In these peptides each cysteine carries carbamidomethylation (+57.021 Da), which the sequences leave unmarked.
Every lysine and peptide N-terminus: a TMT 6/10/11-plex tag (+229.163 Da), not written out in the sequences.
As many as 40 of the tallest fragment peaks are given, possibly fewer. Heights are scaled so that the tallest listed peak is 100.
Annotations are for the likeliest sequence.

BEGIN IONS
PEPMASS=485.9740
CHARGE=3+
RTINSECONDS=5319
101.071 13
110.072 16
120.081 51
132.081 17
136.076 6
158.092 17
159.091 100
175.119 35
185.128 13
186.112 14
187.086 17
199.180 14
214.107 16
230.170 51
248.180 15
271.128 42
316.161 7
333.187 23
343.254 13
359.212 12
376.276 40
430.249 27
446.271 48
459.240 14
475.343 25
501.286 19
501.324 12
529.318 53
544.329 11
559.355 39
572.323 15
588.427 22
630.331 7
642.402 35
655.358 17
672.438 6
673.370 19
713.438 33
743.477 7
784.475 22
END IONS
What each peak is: 529.318: b3+; 230.170: cleaved tag; 446.271: y4+; 559.355: y5+; 642.402: b4+; 175.119: y1+; 713.438: b5+; 430.249: b2+; 333.187: y3+; 784.475: b6+; 158.092: y1-NH3+; 359.212: b1+; 501.324: a3+; 316.161: y3-NH3+; 743.477: y7+; 672.438: y6+
Leading candidate: EAVIAALLLSAR
Assignment confidence: high, 99%
Formula: C63[13C]4H119N16[15N]O18 | Error: -1.5 ppm | Explained intensity: 44% | Cleavages seen: 10 of 11 | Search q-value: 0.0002

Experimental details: Proteolysis was carried out with trypsin. Fragment spectra were generated by HCD and measured on Q Exactive.